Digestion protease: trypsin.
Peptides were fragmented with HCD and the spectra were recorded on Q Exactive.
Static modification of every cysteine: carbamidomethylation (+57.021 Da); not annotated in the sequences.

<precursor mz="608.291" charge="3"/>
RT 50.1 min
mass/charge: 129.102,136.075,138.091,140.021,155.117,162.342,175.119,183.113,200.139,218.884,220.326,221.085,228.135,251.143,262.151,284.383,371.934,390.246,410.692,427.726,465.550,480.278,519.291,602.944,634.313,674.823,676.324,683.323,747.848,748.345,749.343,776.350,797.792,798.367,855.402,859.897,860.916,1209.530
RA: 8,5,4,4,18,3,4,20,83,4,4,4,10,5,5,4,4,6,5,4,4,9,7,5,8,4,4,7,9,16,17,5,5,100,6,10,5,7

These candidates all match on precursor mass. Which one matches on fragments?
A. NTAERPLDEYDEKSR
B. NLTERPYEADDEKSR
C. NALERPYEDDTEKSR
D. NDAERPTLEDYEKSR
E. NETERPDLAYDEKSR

Answer: B

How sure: 99%
Annotation: 136.075 = Y immonium, 175.119 = y1, 200.139 = a2, 228.135 = b2, 251.143 = y4-H2O 2+, 262.151 = y2, 390.246 = y3, 410.692 = y7 2+, 519.291 = y4, 634.313 = y5, 683.323 = y11 2+, 747.848 = y12 2+, 749.343 = y6, 798.367 = y13 2+, 1209.530 = y10